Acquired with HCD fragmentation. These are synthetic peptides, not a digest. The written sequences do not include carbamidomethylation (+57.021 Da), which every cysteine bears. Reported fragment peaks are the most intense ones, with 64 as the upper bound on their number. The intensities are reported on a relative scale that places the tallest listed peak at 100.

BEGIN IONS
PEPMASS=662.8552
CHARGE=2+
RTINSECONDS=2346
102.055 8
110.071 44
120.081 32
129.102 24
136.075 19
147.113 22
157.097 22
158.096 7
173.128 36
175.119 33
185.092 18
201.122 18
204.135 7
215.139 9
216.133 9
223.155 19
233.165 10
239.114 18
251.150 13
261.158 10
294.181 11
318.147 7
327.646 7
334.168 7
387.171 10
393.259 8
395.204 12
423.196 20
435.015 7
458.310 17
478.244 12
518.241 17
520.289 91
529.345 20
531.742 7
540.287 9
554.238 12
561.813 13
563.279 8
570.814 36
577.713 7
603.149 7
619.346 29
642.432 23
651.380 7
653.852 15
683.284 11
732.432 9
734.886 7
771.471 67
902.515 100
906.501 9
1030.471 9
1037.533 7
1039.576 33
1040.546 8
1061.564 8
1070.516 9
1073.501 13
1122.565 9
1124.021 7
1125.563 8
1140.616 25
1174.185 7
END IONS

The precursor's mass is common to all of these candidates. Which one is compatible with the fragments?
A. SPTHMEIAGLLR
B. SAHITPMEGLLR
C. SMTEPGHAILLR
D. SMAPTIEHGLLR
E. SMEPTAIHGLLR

SPTHMEIAGLLR, choice A.

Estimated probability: 0.99
Fragment ions:
902.52,y8+
520.29,y9++
771.47,y7+
110.07,immonium H
570.81,y10++
175.12,y1+
1039.58,y9+
619.35,y11++
1140.62,y10+
642.43,y6+
157.10,a2+
423.20,b4+
529.35,y5+
185.09,b2+
239.11,int. TH
458.31,y4+
653.85,precursor-H2O++
561.81,y10-H2O++
554.24,b5+
395.20,a4+
683.28,b6+
102.06,immonium E